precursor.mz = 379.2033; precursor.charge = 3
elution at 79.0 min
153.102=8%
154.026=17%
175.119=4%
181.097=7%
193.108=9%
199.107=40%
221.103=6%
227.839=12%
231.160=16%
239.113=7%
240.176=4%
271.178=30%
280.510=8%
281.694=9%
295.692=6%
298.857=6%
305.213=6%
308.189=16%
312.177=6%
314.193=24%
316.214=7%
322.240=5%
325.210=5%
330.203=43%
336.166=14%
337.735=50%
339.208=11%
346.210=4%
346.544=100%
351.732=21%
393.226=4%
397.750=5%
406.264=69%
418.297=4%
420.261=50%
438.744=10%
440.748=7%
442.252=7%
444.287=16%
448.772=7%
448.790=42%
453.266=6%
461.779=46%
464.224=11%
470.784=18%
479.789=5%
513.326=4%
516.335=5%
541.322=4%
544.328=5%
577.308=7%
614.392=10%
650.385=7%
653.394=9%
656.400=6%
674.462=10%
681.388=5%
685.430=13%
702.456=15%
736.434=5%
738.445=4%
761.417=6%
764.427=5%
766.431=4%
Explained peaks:
- 199.107: y2-H3PO4
- 231.160: b1²⁺
- 305.213: cleaved tag
- 316.214: b3²⁺
- 336.166: y3-H3PO4
- 346.544: parent-H3PO4³⁺
- 351.732: b4²⁺
- 420.261: b5²⁺
- 461.779: b6-H3PO4²⁺
- 464.224: y5-H3PO4
- 577.308: y6-H3PO4
- 614.392: b3-NH3
- 674.462: a4
- 685.430: b4-NH3
- 702.456: b4
Rank 1: (+304.21)-RLGAHT(+79.97)P
Chance of being right: 99%
PTMs: a TMTpro tag on the N-terminus and phosphorylation on T6 | Formula: C40[13C]7H80N13[15N]2O15P | Mass error: +0.8 ppm | Intensity explained: 39% | Bonds covered: 4 of 6 | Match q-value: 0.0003 | From protein: Amyloid beta precursor protein binding family B member 1 (APBB1, O00213) | Taxon: Homo sapiens | Precursor neutral mass: 1134.588 Da | Order not fixed by the main ion series: L2-G3, T6-P7

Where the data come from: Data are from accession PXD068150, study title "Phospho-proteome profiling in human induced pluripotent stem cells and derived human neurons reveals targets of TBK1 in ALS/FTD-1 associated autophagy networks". This one is from Homo sapiens. Conditions of this sample: method: TMTpro 18-plex, Orbitrap HCD MS2. Proteolysis was carried out with trypsin. Fragmentation: HCD.